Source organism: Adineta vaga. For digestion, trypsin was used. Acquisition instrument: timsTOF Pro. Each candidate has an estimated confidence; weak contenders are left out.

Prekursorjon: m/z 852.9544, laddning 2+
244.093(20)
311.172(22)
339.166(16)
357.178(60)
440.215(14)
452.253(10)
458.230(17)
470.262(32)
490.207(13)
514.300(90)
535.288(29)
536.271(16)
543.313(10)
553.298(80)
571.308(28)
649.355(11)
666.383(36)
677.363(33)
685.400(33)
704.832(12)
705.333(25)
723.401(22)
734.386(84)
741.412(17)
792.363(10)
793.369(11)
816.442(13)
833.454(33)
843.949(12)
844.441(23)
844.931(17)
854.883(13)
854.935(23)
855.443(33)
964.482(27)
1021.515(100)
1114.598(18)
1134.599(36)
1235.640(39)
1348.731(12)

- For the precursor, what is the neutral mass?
  Neutral mass = 2 × (m/z − 1.00728) = 1703.894 Da.

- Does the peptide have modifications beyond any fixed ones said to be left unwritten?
  No.

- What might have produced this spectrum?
  ENILTIGMVGYPNVGK (99%)

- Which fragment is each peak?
  m/z 244.09: b2
m/z 311.17: internal-PNV
m/z 339.17: b3-H2O
m/z 357.18: b3
m/z 452.25: b4-H2O
m/z 470.26: b4
m/z 514.30: y5
m/z 543.31: a5
m/z 553.30: b5-H2O
m/z 571.31: b5
m/z 666.38: b6-H2O
m/z 677.36: y6
m/z 723.40: b7-H2O
m/z 734.39: y7
m/z 741.41: b7
m/z 833.45: y8
m/z 843.95: precursor-H2O++
m/z 844.44: precursor-NH3++
m/z 1021.52: y10
m/z 1134.60: y11
m/z 1235.64: y12
m/z 1348.73: y13

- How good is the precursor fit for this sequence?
  The theoretical m/z is 852.9531, which gives an error of +1.5 ppm.

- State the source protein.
  Large subunit GTPase 1 homolog (EDS130_LOCUS2327, A0A813PPL0, Adineta ricciae), residues 394 to 409 (other genes whose proteins hold it: 9).

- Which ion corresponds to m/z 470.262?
  m/z 470.262: b4, the first 4 residues (ENIL), charge 1+.

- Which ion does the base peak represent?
  The ion y10 accounts for m/z 1021.515: the last 10 residues (GMVGYPNVGK), charge 1+.